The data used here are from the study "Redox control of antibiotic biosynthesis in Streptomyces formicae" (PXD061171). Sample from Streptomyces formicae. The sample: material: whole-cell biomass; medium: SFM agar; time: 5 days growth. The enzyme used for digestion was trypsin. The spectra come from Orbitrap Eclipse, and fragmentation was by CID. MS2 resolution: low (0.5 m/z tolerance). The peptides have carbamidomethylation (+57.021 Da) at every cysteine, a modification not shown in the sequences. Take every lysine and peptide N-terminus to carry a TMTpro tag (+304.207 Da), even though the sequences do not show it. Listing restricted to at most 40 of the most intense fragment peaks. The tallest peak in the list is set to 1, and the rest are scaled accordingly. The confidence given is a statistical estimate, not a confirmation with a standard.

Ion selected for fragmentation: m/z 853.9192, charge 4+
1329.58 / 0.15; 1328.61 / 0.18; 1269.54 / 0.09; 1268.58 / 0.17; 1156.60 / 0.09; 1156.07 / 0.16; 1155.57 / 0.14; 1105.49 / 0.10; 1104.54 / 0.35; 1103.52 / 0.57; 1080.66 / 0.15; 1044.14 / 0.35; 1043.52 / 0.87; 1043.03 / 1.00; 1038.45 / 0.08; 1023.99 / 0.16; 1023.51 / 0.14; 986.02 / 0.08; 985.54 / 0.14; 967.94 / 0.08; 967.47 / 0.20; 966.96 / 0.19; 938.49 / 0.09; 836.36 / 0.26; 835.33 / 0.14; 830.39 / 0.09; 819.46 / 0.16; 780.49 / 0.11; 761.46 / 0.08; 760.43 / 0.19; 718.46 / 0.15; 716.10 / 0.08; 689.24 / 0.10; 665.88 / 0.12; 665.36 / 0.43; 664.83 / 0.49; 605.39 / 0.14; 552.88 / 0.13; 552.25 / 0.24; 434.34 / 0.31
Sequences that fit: {"EPGTAYDDDVLGKDPQPADMDHYVR": 0.99}
Mods: only the fixed ones
Formula: C136[13C]14H228N34[15N]4O50S
Explained intensity: 54%
From protein: Neutral metalloproteinase (KY5_2644, A0A291Q7R8)
Species: Streptomyces formicae
Order not fixed by the main ion series: P2-A5, Y6-D7, P15-Q16, P17-R25
Matched peaks:
| m/z | ion |
|---|---|
| 434.34 | b(1)+ |
| 552.25 | y(9)++ |
| 664.83 | y(11)++ |
| 716.10 | y(16)+++ |
| 760.43 | b(5)+ |
| 761.46 | b(5)+ isotope |
| 938.49 | y(13)++ |
| 967.47 | y(14)++ |
| 985.54 | b(13)++ |
| 1023.99 | y(15)++ |
| 1038.45 | b(7)+ |
| 1043.03 | b(14)++ |
| 1103.52 | y(9)+ |
| 1104.54 | y(9)+ isotope |
| 1156.07 | b(16)++ |
| 1268.58 | b(9)+ |
| 1269.54 | b(9)+ isotope |
| 1328.61 | y(11)+ |
| 1329.58 | y(11)+ isotope |